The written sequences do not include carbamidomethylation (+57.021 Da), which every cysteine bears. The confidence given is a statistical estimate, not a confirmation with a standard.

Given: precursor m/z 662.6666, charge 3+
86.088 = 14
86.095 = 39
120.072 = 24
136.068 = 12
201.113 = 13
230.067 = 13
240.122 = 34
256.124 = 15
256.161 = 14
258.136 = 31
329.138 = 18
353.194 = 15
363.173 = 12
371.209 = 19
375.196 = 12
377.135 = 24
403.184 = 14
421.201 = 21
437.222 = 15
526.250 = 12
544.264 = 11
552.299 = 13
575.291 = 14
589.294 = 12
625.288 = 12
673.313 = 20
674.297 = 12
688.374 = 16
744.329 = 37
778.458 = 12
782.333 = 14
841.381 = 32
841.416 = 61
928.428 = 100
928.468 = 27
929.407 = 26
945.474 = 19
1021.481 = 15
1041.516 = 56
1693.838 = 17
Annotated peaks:
immonium L/I 86.095
y7++ 421.201
y4 526.250
y5 673.313
y7 841.416
y8 928.428
b9-NH3 928.468
y9 1041.516
Match: GSLLVFDNVISPAFYTDK
Assignment confidence: high
Elemental formula: C93H140N20O28 | Precursor mass error: -18.4 ppm | Backbone bonds with an ion: 5 of 17 | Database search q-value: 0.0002 | Precursor neutral mass: 1984.978 Da | Stretches of unproven order: G1-V9, P12-A13, Y15-K18

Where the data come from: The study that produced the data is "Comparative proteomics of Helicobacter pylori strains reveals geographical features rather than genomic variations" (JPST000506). Sample conditions: organism: Helicobacter pylori. Proteins were proteolysed with trypsin.